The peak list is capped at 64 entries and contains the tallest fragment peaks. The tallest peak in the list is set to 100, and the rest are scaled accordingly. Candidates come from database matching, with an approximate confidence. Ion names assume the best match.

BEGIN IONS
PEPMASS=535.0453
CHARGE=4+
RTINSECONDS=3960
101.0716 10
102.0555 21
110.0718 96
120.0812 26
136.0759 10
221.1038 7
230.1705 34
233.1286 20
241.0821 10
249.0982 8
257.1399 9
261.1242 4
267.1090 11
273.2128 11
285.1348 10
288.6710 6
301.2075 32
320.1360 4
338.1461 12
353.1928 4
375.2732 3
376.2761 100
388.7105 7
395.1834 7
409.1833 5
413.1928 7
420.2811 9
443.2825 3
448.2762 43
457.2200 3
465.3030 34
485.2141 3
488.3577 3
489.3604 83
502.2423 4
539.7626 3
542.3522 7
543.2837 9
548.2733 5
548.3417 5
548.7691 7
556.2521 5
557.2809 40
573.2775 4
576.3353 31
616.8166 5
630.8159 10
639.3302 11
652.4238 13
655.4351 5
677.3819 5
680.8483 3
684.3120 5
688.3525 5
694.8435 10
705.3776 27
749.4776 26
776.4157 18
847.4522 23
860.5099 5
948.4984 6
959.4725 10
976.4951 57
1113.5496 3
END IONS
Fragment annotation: 101.0716 -> imm(Q) | 102.0555 -> imm(E) | 110.0718 -> imm(H) | 120.0812 -> imm(F) | 136.0759 -> imm(Y) | 230.1705 -> tag ion | 233.1286 -> internal-PY-CO | 249.0982 -> internal-EH-H2O | 257.1399 -> internal-HF-CO | 261.1242 -> internal-PY | 267.1090 -> internal-EH | 273.2128 -> a(1) | 285.1348 -> internal-HF | 301.2075 -> b(1) | 320.1360 -> internal-AEH-H2O | 338.1461 -> internal-AEH | 376.2761 -> y(1) | 409.1833 -> internal-AAEH | 413.1928 -> internal-HFQ | 420.2811 -> a(2) | 448.2762 -> b(2) | 485.2141 -> internal-AEHF | 489.3604 -> y(2) | 548.2733 -> b(8)-H2O^2+ | 548.3417 -> a(3) | 548.7691 -> b(8)-NH3^2+ | 557.2809 -> b(8)^2+ | 576.3353 -> b(3) | 630.8159 -> b(9)^2+ | 652.4238 -> y(3) | 677.3819 -> a(4) | 688.3525 -> b(4)-NH3 | 694.8435 -> b(10)^2+ | 705.3776 -> b(4) | 749.4776 -> y(4) | 776.4157 -> b(5) | 847.4522 -> b(6) | 860.5099 -> y(5)-NH3 | 948.4984 -> a(7) | 959.4725 -> b(7)-NH3 | 976.4951 -> b(7) | 1113.5496 -> b(8)
Peptide matches:
1. [+229.1629]-AFQEAAEHFQPYIK[+229.1629] (prob. 0.99)
Monoisotopic mass: 2136.1410 Da
Intensity explained: 85%
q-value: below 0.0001
Protein match: Calsequestrin-2 (Casq2, O09161)
Residues: 181-194
Organism: Mus musculus
Measured neutral mass: 2136.152 Da
Residues whose order the peaks leave open: none

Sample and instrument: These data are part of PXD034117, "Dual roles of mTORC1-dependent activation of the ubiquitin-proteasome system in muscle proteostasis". The sample was prepared from Mus musculus. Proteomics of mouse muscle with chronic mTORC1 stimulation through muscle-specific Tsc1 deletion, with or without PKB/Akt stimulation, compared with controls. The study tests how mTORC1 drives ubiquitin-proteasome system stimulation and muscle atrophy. Conditions of this sample: material: skeletal muscle. The proteins had been digested by trypsin. The experiment used Q Exactive HF as its mass spectrometer.